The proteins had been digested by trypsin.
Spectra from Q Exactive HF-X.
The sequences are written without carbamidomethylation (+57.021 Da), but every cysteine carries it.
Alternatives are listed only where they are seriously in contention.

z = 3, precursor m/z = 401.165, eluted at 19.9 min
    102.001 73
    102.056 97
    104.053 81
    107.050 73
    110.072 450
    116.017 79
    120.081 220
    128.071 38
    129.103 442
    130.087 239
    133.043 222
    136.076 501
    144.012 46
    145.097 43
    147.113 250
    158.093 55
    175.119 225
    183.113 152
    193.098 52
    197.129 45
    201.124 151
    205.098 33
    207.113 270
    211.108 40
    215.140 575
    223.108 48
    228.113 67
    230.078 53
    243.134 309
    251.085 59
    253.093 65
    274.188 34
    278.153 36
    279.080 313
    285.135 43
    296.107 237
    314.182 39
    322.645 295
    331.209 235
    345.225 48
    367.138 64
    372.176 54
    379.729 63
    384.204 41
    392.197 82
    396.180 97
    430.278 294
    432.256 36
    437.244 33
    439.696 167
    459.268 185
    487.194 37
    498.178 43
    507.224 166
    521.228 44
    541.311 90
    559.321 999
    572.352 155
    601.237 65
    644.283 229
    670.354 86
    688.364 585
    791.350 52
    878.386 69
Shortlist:
1. CYSFHDNMK: 0.99
Modifications: only the fixed ones | Chemical formula: C51H72N14O16S2 | Theoretical neutral mass: 1200.4692 Da | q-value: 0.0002 | Residues whose order the peaks leave open: none
Peaks accounted for: 104.053 Imm-M, 110.072 Imm-H, 120.081 Imm-F, 129.103 y1-H2O, 130.087 y1-NH3, 133.043 a1, 136.076 Imm-Y, 147.113 y1, 278.153 y2, 296.107 a2, 322.645 y5²⁺, 367.138 int. HDN, 392.197 y3, 396.180 y6²⁺, 439.696 y7²⁺, 487.194 int. SFHD, 498.178 int. HDNM, 507.224 y4, 521.228 y8²⁺, 644.283 y5, 791.350 y6, 878.386 y7